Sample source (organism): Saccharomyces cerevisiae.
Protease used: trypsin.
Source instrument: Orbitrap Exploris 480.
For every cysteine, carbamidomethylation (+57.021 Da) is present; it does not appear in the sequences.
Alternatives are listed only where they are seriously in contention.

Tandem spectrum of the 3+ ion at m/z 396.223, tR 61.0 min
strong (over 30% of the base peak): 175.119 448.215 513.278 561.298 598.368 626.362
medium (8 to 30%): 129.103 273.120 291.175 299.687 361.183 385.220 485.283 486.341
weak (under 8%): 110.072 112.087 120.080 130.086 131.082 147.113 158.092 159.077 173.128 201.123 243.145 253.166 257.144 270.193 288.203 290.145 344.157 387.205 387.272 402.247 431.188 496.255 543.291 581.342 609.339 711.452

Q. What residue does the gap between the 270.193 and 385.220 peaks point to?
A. The observed gap, 115.027, agrees with the residue mass of aspartate (D), 115.027.

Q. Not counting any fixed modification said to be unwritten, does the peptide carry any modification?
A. No, there is none to report.

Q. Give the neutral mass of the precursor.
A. First m/z − 1.00728, then × 3: 1185.647 Da.

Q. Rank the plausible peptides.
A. LRDQLLSADR
Conf.: 99%

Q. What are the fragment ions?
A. {"112.087": "Imm-R-NH3", "131.082": "internal SA-CO", "158.092": "y1-NH3", "159.077": "internal SA", "173.128": "internal LS-CO", "175.119": "y1", "201.123": "internal LS", "253.166": "b2-NH3", "257.144": "b4^2", "270.193": "b2", "273.120": "y2-NH3", "290.145": "y2", "344.157": "y3-NH3", "361.183": "y3", "385.220": "b3", "431.188": "y4-NH3", "448.215": "y4", "485.283": "a4", "496.255": "b4-NH3", "513.278": "b4", "543.291": "y5-H2O", "561.298": "y5", "598.368": "a5", "609.339": "b5-NH3", "626.362": "b5"}

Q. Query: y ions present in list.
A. y1, y2, y3, y4 and y5.

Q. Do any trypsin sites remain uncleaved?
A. 1 (after R2).

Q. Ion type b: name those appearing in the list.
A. b2, b3, b4 and b5.